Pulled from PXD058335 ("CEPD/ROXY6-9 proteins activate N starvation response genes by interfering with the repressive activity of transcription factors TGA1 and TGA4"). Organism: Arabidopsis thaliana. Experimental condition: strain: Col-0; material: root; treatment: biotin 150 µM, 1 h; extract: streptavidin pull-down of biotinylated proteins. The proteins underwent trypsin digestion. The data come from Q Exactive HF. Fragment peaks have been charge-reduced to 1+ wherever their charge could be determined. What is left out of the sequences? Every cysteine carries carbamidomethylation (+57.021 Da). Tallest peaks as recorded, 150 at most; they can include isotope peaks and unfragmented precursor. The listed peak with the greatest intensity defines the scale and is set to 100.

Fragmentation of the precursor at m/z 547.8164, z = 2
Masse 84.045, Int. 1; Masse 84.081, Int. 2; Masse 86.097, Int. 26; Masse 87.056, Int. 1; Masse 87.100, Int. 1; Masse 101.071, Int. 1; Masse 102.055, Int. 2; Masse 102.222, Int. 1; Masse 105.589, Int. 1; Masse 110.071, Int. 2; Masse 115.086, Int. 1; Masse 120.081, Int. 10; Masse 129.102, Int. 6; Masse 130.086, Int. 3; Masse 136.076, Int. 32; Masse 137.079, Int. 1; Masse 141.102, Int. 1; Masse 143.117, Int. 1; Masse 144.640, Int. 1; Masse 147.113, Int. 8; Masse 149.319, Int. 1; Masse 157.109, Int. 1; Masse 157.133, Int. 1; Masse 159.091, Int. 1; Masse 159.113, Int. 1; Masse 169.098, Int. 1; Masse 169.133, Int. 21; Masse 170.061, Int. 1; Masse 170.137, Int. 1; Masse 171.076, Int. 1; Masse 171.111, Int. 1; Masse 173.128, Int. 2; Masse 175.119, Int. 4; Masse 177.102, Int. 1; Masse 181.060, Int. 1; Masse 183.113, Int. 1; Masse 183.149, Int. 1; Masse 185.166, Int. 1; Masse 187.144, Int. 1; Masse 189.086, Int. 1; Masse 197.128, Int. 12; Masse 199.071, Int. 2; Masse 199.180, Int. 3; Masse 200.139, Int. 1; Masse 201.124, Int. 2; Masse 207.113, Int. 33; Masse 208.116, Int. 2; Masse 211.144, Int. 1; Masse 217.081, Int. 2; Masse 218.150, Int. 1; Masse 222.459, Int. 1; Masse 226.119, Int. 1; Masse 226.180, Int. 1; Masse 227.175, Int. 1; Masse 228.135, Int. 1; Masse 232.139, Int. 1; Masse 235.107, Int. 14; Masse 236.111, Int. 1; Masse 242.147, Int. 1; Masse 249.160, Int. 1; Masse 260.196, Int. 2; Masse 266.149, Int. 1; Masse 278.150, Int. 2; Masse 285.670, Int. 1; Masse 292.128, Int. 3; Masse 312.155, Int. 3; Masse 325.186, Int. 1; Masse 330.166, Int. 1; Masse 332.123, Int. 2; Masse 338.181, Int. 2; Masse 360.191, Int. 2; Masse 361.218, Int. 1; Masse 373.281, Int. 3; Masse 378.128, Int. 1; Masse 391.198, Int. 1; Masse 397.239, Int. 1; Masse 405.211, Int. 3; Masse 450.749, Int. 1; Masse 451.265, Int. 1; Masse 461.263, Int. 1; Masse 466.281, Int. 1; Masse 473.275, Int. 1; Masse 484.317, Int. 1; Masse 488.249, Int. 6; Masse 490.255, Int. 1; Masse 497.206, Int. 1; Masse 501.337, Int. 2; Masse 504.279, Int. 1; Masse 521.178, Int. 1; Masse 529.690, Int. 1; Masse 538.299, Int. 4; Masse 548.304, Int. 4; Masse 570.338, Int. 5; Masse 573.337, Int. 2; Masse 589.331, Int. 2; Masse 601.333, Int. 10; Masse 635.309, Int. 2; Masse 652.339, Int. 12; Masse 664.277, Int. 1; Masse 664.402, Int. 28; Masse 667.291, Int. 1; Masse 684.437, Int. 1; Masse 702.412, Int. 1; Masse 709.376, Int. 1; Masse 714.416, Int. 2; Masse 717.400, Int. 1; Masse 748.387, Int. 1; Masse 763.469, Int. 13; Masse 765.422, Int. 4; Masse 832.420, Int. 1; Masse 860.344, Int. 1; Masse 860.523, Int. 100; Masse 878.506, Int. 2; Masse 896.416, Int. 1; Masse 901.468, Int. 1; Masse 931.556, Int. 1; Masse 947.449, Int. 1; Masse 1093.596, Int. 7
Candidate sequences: {"YAPVYQLLK": "high, 99%"}
Modifications: none | Chemical formula: C54H83N11O13 | Precursor error: +1.0 ppm | Intensity explained: 76% | Order not shown by the fragments: none
Peak labels: 860.523 -> y7, 207.113 -> a2, 136.076 -> Imm-Y, 664.402 -> y5, 86.097 -> Imm-L/I, 169.133 -> int PV-CO, 235.107 -> b2, 763.469 -> y6, 197.128 -> int PV, 601.333 -> int PVYQL, 147.113 -> y1, 129.102 -> y1-H2O, 488.249 -> int PVYQ, 130.086 -> y1-NH3, 405.211 -> int YQL, 199.180 -> int LL-CO, 292.128 -> int YQ, 373.281 -> y3, 260.196 -> y2, 208.116 -> a2+i, 84.081 -> Imm-K-NH3, 501.337 -> y4, 714.416 -> int PVYQLL, 360.191 -> int PVY, 931.556 -> y8, 101.071 -> Imm-Q, 169.098 -> int AP, 227.175 -> int LL, 87.100 -> Imm-L/I+i, 141.102 -> int AP-CO, 137.079 -> Imm-Y+i, 84.045 -> Imm-Q-NH3, 391.198 -> int VYQ, 170.137 -> int PV-CO+i, 504.279 -> int VYQL, 466.281 -> y8(2+), 236.111 -> b2+i, 484.317 -> y4-NH3, 242.147 -> int QL